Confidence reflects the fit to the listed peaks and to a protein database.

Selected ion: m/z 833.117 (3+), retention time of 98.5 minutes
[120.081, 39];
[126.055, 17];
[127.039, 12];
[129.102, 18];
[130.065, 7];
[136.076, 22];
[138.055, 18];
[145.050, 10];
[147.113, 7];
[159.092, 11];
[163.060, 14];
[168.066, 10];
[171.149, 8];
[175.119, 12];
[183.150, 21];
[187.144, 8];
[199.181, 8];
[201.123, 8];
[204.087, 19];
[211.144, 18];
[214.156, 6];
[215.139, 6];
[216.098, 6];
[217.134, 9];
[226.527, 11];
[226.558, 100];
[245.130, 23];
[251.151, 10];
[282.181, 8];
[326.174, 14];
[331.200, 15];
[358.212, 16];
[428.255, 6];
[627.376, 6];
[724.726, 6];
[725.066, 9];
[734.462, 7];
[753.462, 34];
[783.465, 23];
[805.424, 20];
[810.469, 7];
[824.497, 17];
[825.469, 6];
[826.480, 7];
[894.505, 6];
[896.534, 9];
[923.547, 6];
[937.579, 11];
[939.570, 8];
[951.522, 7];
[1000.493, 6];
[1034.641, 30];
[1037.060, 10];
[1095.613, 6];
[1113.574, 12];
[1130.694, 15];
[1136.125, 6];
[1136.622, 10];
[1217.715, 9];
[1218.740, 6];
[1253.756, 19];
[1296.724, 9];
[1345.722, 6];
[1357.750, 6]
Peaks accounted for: 175.119 -> y1 +R, 753.462 -> y7, 824.497 -> y8 +A, 937.579 -> y9 +I, 1034.641 -> y10 +P, 1296.724 -> y12 +DF, 171.149 -> a2, 282.181 -> internal PIA, 358.212 -> internal FPI, 120.081 -> F immonium, 136.076 -> Y immonium
Peptide candidates:
1. VVSYADAGLDPIDFPIAPTVALPR [90%]
Modifications: none
Formula: C116H181N27O34
Calculated mass: 2496.3264 Da
Bonds covered: 6 of 23

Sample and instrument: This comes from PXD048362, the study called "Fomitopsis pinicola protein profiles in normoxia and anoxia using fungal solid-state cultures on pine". Source organism: Fomitopsis pinicola. Proteolytic enzyme: trypsin. MS instrument: Orbitrap Exploris 480.